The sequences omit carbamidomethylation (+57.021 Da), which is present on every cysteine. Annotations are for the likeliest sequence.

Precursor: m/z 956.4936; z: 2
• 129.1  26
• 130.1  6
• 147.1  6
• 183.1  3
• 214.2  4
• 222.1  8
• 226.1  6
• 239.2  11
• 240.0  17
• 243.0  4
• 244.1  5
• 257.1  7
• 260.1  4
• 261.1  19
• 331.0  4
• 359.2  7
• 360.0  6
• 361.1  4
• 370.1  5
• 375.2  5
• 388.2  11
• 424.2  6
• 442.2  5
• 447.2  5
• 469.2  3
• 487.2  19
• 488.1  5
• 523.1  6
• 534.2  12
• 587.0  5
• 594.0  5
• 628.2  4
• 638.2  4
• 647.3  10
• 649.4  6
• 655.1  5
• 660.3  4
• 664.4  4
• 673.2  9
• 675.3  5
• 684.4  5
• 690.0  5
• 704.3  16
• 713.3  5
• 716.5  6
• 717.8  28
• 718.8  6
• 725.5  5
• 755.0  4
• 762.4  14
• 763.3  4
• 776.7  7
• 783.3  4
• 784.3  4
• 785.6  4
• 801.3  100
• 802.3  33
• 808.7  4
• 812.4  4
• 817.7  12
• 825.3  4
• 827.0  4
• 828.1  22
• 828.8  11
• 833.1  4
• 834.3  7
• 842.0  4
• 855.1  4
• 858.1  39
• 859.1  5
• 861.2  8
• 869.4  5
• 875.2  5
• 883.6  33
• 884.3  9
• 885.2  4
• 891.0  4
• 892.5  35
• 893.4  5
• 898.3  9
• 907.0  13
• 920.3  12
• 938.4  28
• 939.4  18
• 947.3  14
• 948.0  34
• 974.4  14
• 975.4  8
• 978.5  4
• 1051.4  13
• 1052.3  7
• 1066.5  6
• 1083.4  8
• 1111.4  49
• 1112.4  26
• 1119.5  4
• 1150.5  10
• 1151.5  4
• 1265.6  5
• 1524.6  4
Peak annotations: y8 801.3, b9 1111.4, y16(2+) 892.5, y8+i 802.3, b16(2+) or y16-H2O(2+) 883.6, y9 938.4, y1-H2O 129.1, b9+i 1112.4, y2 261.1, b4 487.2, y9+i 939.4, b2-NH3 240.0, y7 704.3, b6 762.4, p-H2O(2+) 947.3, b8 974.4, y10 1051.4, y5 534.2, y9-H2O 920.3, y15(2+) 828.8, b3 388.2, b2-H2O 239.2, y6 or b5 647.3, y11 1150.5, b7 861.2, a9 1083.4, b8+i 975.4, b2 257.1, y10+i 1052.3, y1 147.1, y13(2+) 713.3, y2-NH3 244.1, b3-H2O 370.1, b4+i 488.1, y4 447.2, y8-H2O 783.3, y11+i 1151.5, y2-H2O 243.0, b6+i 763.3, b4-H2O 469.2
Possible peptides:
1) KQMVCDVLHPGLSSVNK [0.99]
Modified residues: only the fixed ones
Error: +1.1 ppm
Intensity explained: 60%
Bonds covered: 13 of 16
Measured neutral mass: 1910.973 Da
Residues the ladder does not order: C5-D6, G11-L12, S14-V15

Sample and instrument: Species listed for the study: Drosophila melanogaster and Homo sapiens. The sample: strain: S2. The proteins had been digested by trypsin. Spectrometer: Orbitrap Fusion. MS2 resolution: low (0.5 m/z tolerance).